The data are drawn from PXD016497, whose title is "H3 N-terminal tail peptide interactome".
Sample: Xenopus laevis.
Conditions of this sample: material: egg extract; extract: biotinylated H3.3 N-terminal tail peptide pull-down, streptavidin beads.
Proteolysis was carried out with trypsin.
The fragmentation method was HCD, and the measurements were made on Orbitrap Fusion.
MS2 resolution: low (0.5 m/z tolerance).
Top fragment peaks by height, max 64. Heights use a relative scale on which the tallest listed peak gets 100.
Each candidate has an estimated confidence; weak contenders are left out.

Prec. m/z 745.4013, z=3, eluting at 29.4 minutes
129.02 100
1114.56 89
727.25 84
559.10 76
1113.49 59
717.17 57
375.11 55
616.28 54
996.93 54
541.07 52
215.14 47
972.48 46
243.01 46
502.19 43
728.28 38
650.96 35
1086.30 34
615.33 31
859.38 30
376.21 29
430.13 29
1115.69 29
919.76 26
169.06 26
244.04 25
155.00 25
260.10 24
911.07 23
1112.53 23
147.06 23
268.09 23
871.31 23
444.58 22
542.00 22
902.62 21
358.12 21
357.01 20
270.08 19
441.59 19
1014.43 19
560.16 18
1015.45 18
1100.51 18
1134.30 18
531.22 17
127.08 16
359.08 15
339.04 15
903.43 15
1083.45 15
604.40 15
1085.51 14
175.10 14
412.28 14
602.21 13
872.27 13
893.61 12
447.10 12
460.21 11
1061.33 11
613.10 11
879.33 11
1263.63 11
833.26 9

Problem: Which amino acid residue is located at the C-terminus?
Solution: Lysine, written K.

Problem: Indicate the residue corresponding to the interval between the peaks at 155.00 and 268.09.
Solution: The two peaks differ by 113.09; this matches leucine or isoleucine (L/I), residue mass 113.08.

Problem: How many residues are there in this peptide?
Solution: The peptide is 23 residues long.

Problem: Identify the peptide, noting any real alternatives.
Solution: GPLKPSAGPGGGGTQTQQINQLK (high)

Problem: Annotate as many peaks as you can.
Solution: y1 = 147.06, y2 = 260.10, y4 = 502.19, y5 = 615.33, y8 = 972.48, y9 = 1100.51, b2 = 155.00, b3 = 268.09, b11(2+) = 460.21, y1-H2O = 129.02, y9-NH3 = 1083.45, y19-H2O(2+) = 911.07, a2 = 127.08, y7 or y18(2+) = 871.31

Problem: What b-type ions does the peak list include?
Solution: b2, b3 and b11.

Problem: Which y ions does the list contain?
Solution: y1, y2, y4, y5, y8 and y9.